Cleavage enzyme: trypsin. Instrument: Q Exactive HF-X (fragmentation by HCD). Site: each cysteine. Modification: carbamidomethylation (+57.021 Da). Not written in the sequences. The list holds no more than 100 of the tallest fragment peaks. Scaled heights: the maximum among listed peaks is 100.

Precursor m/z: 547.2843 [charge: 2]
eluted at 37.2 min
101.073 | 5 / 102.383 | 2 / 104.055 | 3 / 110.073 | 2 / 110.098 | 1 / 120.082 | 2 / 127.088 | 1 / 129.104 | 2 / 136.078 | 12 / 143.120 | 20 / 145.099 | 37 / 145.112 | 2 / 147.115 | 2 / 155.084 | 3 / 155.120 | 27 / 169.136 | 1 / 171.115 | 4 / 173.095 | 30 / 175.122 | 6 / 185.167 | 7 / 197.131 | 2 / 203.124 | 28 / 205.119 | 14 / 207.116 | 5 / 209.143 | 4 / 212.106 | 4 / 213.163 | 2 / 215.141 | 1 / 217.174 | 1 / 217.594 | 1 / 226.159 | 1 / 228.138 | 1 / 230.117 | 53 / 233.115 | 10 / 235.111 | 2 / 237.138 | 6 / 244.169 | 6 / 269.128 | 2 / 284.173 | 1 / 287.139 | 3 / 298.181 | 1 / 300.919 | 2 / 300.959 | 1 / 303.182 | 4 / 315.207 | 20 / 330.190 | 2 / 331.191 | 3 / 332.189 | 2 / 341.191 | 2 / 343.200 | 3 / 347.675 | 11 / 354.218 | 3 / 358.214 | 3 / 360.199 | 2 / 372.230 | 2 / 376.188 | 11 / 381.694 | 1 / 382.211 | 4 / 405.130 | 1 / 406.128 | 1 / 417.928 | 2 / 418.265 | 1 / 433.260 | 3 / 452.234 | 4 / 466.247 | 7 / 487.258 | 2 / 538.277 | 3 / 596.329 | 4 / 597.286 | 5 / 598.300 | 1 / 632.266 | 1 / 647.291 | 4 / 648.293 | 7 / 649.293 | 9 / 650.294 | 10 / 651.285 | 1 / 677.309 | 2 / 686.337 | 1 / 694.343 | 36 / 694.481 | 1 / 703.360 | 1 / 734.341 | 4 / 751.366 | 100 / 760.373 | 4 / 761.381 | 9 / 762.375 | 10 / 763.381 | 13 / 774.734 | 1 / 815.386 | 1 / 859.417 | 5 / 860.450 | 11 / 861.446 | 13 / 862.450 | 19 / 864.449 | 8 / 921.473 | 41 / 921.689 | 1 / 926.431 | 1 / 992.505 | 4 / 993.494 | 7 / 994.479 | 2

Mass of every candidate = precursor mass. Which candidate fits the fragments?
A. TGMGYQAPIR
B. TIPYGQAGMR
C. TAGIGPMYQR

The answer is C, TAGIGPMYQR. Matching the b and y ions to the spectrum gives 2 for A, 3 for B and 14 for C.

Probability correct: 0.99
Fragment annotation: 175.122 [y(1)], 303.182 [y(2)], 466.247 [y(3)], 597.286 [y(4)], 694.343 [y(5)], 347.675 [y(5)²⁺], 751.366 [y(6)], 376.188 [y(6)²⁺], 864.449 [y(7)], 921.473 [y(8)], 992.505 [y(9)], 173.095 [b(2)], 230.117 [b(3)], 343.200 [b(4)], 677.309 [y(5)-NH3], 734.341 [y(6)-NH3], 155.084 [b(2)-H2O], 212.106 [b(3)-H2O], 382.211 [b(5)-H2O], 145.099 [a(2)], 315.207 [a(4)], 538.277 [precursor-H2O²⁺], 143.120 [int(GI-CO)], 171.115 [int(GI)], 228.138 [int(GIG)], 101.073 [immonium Q], 104.055 [immonium M], 136.078 [immonium Y]
Likely interfering peptide: HVPVYVQEDMVGHK (3+, m/z 546.62): 147.115 [y(1)], 237.138 [b(2)], 284.173 [y(2)], 433.260 [b(4)], 596.329 [b(5)], 686.337 [y(6)], 815.386 [y(7)]